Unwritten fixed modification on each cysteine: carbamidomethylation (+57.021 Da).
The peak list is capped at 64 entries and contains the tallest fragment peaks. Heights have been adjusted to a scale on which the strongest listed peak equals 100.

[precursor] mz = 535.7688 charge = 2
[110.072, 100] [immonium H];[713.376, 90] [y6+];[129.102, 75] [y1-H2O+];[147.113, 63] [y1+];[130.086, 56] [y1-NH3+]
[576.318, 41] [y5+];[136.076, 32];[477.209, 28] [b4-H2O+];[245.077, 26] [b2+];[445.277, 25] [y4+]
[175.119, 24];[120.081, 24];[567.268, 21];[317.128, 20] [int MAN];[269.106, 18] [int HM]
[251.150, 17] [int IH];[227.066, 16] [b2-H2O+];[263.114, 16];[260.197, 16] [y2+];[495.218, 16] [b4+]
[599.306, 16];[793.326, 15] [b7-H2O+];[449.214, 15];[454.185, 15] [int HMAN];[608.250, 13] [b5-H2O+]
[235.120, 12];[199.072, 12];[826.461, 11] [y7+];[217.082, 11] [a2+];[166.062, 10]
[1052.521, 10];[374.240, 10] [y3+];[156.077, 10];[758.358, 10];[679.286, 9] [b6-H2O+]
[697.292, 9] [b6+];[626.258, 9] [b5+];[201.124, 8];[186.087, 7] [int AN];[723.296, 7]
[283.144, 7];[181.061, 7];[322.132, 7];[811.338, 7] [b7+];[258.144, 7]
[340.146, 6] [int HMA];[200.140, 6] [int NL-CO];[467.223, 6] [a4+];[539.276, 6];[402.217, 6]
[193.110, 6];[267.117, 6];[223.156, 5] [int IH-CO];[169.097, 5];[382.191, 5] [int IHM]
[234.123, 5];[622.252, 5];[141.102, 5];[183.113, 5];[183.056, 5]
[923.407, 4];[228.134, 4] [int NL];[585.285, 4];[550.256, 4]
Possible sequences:
* EDIHMANLK: 99%
Modifications: none | Chemical formula: C45H75N13O15S | Calculated mass: 1069.5226 Da | Mass error: +0.4 ppm | Intensity explained: 70% | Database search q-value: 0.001 | Measured neutral mass: 1069.523 Da | Order not shown by the fragments: E1-D2

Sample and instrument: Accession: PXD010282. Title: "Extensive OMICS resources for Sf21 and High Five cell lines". Species listed for the study: Spodoptera frugiperda and Trichoplusia ni. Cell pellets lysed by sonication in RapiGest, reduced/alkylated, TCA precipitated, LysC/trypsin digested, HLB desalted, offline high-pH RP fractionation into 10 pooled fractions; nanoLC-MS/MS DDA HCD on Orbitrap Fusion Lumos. Conditions of this sample: strain: Sf21; material: cells; extract: tryptic peptides, high pH reversed-phase prefractionated; method: MaxQuant Andromeda peak list, HCD FTMS. The protease here was trypsin. Fragment m/z values are singly charged equivalents where a charge could be assigned, and as recorded otherwise.